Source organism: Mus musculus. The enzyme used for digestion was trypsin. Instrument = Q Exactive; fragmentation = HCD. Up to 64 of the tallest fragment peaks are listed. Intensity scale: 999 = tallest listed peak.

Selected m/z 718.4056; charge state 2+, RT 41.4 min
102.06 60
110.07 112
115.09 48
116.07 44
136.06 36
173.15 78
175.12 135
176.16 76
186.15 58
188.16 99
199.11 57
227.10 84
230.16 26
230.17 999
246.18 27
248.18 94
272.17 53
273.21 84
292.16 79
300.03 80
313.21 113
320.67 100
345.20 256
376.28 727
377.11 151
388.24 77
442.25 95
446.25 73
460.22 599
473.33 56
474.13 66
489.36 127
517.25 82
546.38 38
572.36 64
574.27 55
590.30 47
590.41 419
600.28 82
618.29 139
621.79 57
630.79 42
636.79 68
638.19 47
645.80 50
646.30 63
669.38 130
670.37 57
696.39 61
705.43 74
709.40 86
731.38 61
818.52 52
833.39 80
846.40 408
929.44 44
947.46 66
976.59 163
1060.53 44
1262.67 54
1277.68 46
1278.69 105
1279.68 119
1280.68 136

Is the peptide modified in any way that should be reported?
Yep: a TMT 6/10/11-plex tag on the N-terminus and a TMT 6/10/11-plex tag on K9.

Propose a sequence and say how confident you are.
[+229.1629]-DDGTLDTLK[+229.1629]
Certainty: 0.99

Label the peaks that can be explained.
intact tag (230.17); b(1) (345.20); y(1) (376.28); b(2) (460.22); y(2) (489.36); b(3) (517.25); a(4) (590.30); y(3) (590.41); b(4)-H2O (600.28); b(4) (618.29); y(4) (705.43); p-H2O++ (709.40); b(5) (731.38); y(5) (818.52); b(6) (846.40); b(7)-H2O (929.44); b(7) (947.46); y(7) (976.59); b(8) (1060.53)

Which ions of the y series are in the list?
y1, y2, y3, y4, y5 and y7.

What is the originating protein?
HEAT repeat-containing protein 3 (Heatr3, Q8BQM4), residues 572 to 580.

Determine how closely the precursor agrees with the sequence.
m/z (calc) = 718.4059; error = -0.4 ppm.